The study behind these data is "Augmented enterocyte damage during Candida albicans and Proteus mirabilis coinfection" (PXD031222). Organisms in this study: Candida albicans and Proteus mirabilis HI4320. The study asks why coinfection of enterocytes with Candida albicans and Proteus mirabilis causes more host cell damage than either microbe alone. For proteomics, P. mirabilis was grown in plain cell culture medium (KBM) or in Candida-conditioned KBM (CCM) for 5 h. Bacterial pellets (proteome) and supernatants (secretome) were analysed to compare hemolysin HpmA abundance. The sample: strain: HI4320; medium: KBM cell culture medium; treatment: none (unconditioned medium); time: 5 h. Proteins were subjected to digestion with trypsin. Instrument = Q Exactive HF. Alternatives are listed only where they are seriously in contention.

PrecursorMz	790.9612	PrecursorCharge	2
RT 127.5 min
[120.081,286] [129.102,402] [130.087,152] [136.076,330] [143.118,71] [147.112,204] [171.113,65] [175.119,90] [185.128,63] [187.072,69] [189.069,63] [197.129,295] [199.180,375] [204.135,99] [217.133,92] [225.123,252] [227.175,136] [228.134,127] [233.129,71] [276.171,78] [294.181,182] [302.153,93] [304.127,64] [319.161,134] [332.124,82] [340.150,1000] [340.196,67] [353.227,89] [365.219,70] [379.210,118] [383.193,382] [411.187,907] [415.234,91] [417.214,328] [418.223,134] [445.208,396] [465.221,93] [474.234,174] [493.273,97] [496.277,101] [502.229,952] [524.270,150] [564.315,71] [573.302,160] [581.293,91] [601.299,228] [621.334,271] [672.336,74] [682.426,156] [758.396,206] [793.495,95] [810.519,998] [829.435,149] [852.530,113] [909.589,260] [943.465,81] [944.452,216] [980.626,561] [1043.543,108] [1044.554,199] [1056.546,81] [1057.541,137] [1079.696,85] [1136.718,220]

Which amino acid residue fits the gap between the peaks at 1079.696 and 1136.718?
The step is 57.022; glycine (G) has residue mass 57.021 and matches it.

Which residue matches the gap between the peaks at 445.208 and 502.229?
The spacing comes out at 57.021. That corresponds to glycine (G), residue mass 57.021.

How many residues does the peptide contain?
Its length is 15 residues.

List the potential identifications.
[-17.0265]-QGYLGVAVPVRPTLK
Probability correct: 0.99

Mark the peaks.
{"147.112": "y1", "810.519": "y7", "909.589": "y8", "980.626": "y9", "1079.696": "y10", "1136.718": "y11", "332.124": "b3", "445.208": "b4", "502.229": "b5", "601.299": "b6", "672.336": "b7", "129.102": "y1-H2O", "130.087": "y1-NH3", "793.495": "y7-NH3", "304.127": "a3", "417.214": "a4", "474.234": "a5", "573.302": "a6", "228.134": "int(GVA)", "353.227": "int(PVR)", "136.076": "imm Y"}

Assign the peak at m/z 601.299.
The signal at m/z 601.299 corresponds to b6, namely the first 6 residues (QGYLGV), charge 1+.

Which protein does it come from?
N-acetyltransferase domain-containing protein (PMI3113, B4F0S6, Proteus mirabilis), residues 143 to 157.